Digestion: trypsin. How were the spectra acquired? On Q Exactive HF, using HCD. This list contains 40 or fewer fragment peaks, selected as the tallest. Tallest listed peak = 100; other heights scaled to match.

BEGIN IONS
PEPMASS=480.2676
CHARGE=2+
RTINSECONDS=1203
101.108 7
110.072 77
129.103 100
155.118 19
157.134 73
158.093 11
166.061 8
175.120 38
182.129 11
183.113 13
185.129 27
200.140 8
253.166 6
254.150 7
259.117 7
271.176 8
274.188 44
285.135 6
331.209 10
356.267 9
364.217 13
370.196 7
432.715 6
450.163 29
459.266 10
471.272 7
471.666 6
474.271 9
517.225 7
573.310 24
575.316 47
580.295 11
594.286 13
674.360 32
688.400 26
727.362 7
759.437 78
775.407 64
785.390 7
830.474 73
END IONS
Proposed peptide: ALTTNQGVR
Assignment confidence: 99%
Alternatives: none found
Formula: C39H70N14O14 | Matched intensity: 34% | Bonds covered: 7 of 8 | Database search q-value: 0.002 | Neutral mass: 958.521 Da | Peptide ends: one end was not made by the enzyme | Order not shown by the fragments: A1-L2
Peak annotations: a2 at 157.134, y1-NH3 at 158.093, y1 at 175.120, b2 at 185.129, y2 at 274.188, y3 at 331.209, y4 at 459.266, y5 at 573.310, y6 at 674.360, y7 at 775.407